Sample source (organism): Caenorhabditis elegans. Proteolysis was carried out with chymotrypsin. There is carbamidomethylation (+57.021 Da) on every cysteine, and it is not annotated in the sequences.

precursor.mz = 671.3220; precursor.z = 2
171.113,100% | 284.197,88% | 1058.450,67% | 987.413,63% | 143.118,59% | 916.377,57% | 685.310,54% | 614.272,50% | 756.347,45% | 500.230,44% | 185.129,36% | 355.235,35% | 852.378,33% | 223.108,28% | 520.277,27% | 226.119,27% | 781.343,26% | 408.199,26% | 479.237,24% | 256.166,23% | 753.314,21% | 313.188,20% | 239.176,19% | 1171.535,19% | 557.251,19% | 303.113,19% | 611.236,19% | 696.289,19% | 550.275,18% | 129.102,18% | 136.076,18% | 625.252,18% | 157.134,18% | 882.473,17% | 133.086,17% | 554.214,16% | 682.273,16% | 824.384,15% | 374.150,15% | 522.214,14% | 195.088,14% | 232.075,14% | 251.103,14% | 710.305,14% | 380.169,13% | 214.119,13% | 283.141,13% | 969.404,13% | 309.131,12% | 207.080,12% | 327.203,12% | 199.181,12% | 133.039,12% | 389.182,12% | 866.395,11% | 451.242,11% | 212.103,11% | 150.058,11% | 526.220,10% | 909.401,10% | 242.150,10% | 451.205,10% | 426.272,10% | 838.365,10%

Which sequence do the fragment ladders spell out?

The precursor at m/z 671.3220, charge 2+, has a neutral mass of 1340.629 Da.

For the y series, read from the C-terminus and start from water plus a proton (19.018):
y1 150.058: +131.040 = M
y2 207.080: +57.022 = G
y 500.230: +293.150 = a gap that fits H + R (order open)
y 557.251: +57.021 = G
y 614.272: +57.021 = G
y 685.310: +71.038 = A
y 756.347: +71.037 = A
y 916.377: +160.030 = C(+57.02)
y 987.413: +71.036 = A
y 1058.450: +71.037 = A
y 1171.535: +113.085 = L/I
Remainder from the last y ion to MH+: 170.10 = a gap that fits A + V, or G + L/I (order open)

Reading from the N-terminal end, the b series starts at a proton (1.007):
b2 171.113: +170.106 = a gap that fits A + V, or G + L/I (order open)
b3 284.197: +113.084 = L/I
b4 355.235: +71.038 = A
b5 426.272: +71.037 = A

Together the steps give <170.106>LAACAAGG<293.150>GM, with each open stretch written as its mass. Each L may be isoleucine.

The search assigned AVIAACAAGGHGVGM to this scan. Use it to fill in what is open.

The gap of 170.106 is AV, calculated 170.106.
The gap of 293.150 is HGV, calculated 293.149.
Whole peptide: calculated 1340.633 Da, measured 1340.629.

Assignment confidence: 0.99
What each peak is: 171.113 (b2), 284.197 (b3), 1058.450 (y12), 987.413 (y11), 143.118 (a2), 916.377 (y10), 685.310 (y8), 614.272 (y7), 756.347 (y9), 500.230 (y5), 185.129 (internal IA), 355.235 (b4), 256.166 (internal IAA), 1171.535 (y13), 557.251 (y6), 303.113 (internal AAC), 157.134 (internal IA-CO), 374.150 (internal AACA), 195.088 (internal GH), 232.075 (internal AC), 214.119 (internal GVG), 309.131 (internal GGHG), 207.080 (y2), 150.058 (y1), 426.272 (b5)